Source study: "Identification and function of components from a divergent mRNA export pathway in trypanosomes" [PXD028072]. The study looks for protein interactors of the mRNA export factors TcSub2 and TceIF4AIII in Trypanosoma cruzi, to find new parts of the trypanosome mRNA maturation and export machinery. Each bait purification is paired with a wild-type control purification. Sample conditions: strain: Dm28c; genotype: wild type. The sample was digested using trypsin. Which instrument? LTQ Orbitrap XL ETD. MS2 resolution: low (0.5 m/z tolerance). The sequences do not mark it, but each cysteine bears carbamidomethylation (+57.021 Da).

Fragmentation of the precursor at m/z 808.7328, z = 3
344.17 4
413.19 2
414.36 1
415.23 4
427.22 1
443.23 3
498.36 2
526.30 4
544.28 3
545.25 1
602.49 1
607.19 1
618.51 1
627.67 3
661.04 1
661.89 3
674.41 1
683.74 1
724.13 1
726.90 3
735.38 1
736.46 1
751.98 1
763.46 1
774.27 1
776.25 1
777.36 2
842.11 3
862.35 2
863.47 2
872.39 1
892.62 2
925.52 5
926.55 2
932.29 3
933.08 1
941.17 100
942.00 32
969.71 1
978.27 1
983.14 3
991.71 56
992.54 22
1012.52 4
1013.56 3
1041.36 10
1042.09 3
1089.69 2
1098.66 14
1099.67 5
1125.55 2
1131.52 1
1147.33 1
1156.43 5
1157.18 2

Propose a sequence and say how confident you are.
IDDVTPTNVQEVLQHYFYSR (99%)

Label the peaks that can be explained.
842.11 y_13^2+, 941.17 y_15^2+, 991.71 y_16^2+, 1041.36 y_17^2+, 1098.66 y_18^2+, 1156.43 y_19^2+, 344.17 b_3, 443.23 b_4, 544.28 b_5, 1125.55 b_19^2+, 526.30 b_5-H2O, 415.23 a_4, 545.25 b_5 M+1